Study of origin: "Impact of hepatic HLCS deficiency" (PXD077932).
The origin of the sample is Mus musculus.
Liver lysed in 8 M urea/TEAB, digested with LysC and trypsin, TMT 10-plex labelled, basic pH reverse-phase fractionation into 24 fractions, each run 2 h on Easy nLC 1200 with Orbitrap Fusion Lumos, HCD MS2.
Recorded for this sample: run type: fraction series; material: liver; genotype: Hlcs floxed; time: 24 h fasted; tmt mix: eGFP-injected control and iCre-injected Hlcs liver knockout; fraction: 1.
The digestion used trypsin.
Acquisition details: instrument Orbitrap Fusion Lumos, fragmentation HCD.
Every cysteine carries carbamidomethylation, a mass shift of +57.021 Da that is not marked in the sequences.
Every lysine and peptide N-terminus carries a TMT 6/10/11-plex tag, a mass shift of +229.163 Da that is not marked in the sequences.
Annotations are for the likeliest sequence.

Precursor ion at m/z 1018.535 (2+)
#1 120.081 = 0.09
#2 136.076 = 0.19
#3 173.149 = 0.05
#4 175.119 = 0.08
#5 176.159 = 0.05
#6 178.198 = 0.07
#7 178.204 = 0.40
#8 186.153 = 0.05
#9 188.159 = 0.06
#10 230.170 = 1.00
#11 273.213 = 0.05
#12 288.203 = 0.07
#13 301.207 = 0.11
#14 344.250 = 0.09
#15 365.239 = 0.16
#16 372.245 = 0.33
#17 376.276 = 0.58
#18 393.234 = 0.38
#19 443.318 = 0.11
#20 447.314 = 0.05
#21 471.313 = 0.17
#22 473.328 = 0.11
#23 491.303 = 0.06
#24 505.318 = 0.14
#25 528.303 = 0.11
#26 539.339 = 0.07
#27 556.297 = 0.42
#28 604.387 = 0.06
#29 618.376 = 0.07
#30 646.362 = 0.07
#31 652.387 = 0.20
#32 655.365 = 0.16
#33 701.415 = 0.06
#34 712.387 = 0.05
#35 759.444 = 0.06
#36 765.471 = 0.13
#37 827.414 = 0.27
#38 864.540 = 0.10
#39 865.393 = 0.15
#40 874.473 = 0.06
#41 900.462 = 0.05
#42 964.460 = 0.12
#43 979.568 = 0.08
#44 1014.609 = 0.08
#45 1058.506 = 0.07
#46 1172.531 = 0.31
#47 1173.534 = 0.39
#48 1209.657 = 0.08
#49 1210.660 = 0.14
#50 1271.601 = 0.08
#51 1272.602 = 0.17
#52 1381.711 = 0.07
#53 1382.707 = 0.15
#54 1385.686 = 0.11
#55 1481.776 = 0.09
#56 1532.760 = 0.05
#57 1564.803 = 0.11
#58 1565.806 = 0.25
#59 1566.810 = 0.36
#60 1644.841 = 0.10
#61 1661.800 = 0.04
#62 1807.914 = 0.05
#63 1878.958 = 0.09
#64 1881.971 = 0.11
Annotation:
m/z 120.081: immonium F
m/z 136.076: immonium Y
m/z 230.170: cleaved tag
m/z 365.239: a1
m/z 376.276: y1
m/z 393.234: b1
m/z 505.318: y2
m/z 528.303: a2
m/z 556.297: b2
m/z 652.387: y3
m/z 655.365: b3
m/z 712.387: b4
m/z 765.471: y4
m/z 827.414: b5
m/z 864.540: y5
m/z 979.568: y6
m/z 1172.531: b8
m/z 1173.534: b8 iso1
m/z 1209.657: y8
m/z 1271.601: b9
m/z 1381.711: y10
Ranked matches:
#1 YYVGDTEDVLFEK | 0.99
Modifications: only the fixed ones; Calculated monoisotopic mass: 2035.0556 Da; Share of listed intensity explained: 52%; Source protein: 3-hydroxyanthranilate 3,4-dioxygenase (Haao, Q78JT3); Taxon: Mus musculus; Precursor neutral mass: 2035.055 Da